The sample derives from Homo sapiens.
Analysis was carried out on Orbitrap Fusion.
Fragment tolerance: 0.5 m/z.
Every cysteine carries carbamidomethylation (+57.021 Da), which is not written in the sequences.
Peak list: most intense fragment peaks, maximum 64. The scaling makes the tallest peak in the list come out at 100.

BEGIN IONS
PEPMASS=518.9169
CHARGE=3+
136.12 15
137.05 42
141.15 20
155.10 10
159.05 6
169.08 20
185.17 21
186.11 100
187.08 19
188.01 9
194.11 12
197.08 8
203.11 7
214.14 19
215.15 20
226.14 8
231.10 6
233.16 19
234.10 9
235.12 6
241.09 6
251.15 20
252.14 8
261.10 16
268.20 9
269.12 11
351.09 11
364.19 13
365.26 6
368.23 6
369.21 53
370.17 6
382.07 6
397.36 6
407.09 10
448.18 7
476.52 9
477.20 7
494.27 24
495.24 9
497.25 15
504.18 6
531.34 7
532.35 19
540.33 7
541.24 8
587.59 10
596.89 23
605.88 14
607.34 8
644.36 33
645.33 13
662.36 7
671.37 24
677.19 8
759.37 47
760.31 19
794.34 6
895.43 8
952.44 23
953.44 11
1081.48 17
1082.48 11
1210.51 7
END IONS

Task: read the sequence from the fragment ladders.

A precursor at m/z 518.9169 with charge 3+ means a neutral mass of 1553.729 Da.

In the y series, reading runs from the C-terminus and begins at water plus a proton (19.018):
y 185.17: +166.15 = a gap that this step does not resolve
y 369.21: +184.04 = possibly A + L/I, or P + S
y 497.25: +128.04 = K/Q
y 644.36: +147.11 = F
y 759.37: +115.01 = D
y 895.43: +136.06 = a gap that this step does not resolve
y 952.44: +57.01 = G
y 1081.48: +129.04 = E
y 1210.51: +129.03 = E
From the final y ion to the whole peptide (MH+): 344.23 = a gap that this step does not resolve

The steps fix [gap 344.23]EEG[gap 136.06]DF(K/Q)[gap 184.04][gap 166.15], where a mass stands for residues that they leave open.

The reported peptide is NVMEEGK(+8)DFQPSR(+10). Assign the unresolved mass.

Gap 344.23 -> NVM (344.152)
Gap 136.06 -> K(+8) (136.109)
Gap 184.04 -> PS (184.085)
Gap 166.15 -> R(+10) (166.109)
Peptide mass: 1553.726 Da (calculated).

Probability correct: 0.99
Assigned peaks: [(137.05, "y2++"), (185.17, "y1+"), (186.11, "a2+"), (197.08, "b2-NH3+"), (214.14, "b2+"), (369.21, "y3+"), (370.17, "y3+ isotope"), (497.25, "y4+"), (532.35, "y9-H2O++"), (541.24, "y9++"), (596.89, "y10-H2O++"), (605.88, "y10++"), (644.36, "y5+"), (645.33, "y5+ isotope"), (662.36, "y11-H2O++"), (671.37, "y11++"), (759.37, "y6+"), (760.31, "y6+ isotope"), (895.43, "y7+"), (952.44, "y8+"), (953.44, "y8+ isotope"), (1081.48, "y9+"), (1082.48, "y9+ isotope"), (1210.51, "y10+")]